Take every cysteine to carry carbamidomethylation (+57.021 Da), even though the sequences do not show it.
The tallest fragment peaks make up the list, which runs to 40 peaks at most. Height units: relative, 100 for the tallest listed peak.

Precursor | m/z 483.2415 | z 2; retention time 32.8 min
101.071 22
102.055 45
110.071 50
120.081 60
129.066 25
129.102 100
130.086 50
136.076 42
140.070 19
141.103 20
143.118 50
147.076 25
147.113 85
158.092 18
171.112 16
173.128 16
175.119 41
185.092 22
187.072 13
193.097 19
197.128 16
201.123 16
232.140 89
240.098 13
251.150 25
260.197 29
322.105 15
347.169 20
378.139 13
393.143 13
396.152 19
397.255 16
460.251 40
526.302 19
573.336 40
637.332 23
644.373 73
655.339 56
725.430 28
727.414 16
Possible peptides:
1) SSM[+15.9949]ALLDGR - 99%
Modified residues: oxidation on M3
Molecular formula: C38H68N12O15S
Theoretical neutral mass: 964.4648 Da
Precursor mass error: +3.8 ppm
Bonds covered: 6 of 8
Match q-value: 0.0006
Species: Chlorella vulgaris
Observed mass: 964.468 Da
Residues whose order the peaks leave open: S1-M3
Explained peaks:
147.08  a_2
158.09  y_1-NH3
175.12  y_1
232.14  y_2
322.11  b_3
347.17  y_3
393.14  b_4
460.25  y_4
573.34  y_5
644.37  y_6
727.41  y_7-CH4SO

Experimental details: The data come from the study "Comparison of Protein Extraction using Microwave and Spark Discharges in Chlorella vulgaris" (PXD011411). The origin of the sample is Chlorella vulgaris. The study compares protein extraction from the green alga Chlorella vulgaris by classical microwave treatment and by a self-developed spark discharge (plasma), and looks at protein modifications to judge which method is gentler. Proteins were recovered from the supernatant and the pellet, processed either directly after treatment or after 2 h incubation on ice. Experimental condition: material: whole cells; treatment: spark discharge; extract: pellet; time: directly processed. The peptides result from digestion with trypsin. The spectra come from Q Exactive, and fragmentation was by HCD.